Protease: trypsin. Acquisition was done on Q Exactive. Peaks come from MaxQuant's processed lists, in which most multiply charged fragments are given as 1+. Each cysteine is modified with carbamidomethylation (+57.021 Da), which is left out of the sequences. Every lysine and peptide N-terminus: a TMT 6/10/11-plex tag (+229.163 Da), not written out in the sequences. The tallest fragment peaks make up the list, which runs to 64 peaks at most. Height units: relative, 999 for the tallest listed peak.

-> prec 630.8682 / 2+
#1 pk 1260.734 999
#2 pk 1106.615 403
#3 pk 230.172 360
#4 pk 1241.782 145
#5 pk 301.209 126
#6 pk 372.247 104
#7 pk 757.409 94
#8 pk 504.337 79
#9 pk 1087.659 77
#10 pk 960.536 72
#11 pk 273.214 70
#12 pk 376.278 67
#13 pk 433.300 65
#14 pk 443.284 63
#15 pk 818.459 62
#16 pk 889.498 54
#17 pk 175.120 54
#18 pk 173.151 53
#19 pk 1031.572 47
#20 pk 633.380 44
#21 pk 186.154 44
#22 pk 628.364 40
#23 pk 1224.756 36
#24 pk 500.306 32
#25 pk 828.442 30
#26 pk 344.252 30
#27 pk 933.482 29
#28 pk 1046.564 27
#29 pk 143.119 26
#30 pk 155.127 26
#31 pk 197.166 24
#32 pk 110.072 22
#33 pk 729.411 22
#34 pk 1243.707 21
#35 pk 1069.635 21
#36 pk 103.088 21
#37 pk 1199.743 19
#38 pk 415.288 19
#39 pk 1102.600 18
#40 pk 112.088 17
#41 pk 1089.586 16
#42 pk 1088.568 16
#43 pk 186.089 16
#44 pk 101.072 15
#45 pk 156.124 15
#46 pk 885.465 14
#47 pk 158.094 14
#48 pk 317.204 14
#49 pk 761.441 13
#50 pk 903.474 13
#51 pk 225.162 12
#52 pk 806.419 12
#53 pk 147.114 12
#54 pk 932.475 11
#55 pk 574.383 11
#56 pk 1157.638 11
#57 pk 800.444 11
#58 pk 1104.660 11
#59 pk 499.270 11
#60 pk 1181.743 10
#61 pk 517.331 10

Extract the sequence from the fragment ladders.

Neutral mass 1259.722 Da (precursor m/z 630.8682, 2+).

Stepping through the y ions from the C-terminus, beginning from water plus a proton (19.018):
y1 376.278: +357.260 = K(+229.16)
y2 433.300: +57.022 = G
y3 504.337: +71.037 = A
y4 633.380: +129.043 = E
y5 761.441: +128.061 = Q
y6 818.459: +57.018 = G
y7 889.498: +71.039 = A
y8 960.536: +71.038 = A
Taking the last y ion from MH+ leaves 300.19 = A with the terminal +229.16

The b-ion series, read from the N-terminus, with a start of 1.007 (one proton):
b1 301.209: +300.202 = A with the terminal +229.16
b2 372.247: +71.038 = A
b3 443.284: +71.037 = A
b4 500.306: +57.022 = G
b5 628.364: +128.058 = Q
b6 757.409: +129.045 = E
b7 828.442: +71.033 = A
b8 885.465: +57.023 = G
What is left from the last b ion to MH+ less water: 357.25 = K(+229.16)

Matched to AAAGQEAGK, 1259.724 Da calc.

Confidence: 0.99
Interpreted peaks:
m/z 376.278: y1
m/z 433.300: y2
m/z 504.337: y3
m/z 633.380: y4
m/z 761.441: y5
m/z 818.459: y6
m/z 889.498: y7
m/z 960.536: y8
m/z 301.209: b1
m/z 372.247: b2
m/z 443.284: b3
m/z 500.306: b4
m/z 628.364: b5
m/z 757.409: b6
m/z 828.442: b7
m/z 885.465: b8
m/z 800.444: y6-H2O
m/z 273.214: a1
m/z 344.252: a2
m/z 415.288: a3
m/z 729.411: a6
m/z 1260.734: prec
m/z 101.072: immonium Q
m/z 230.172: whole tag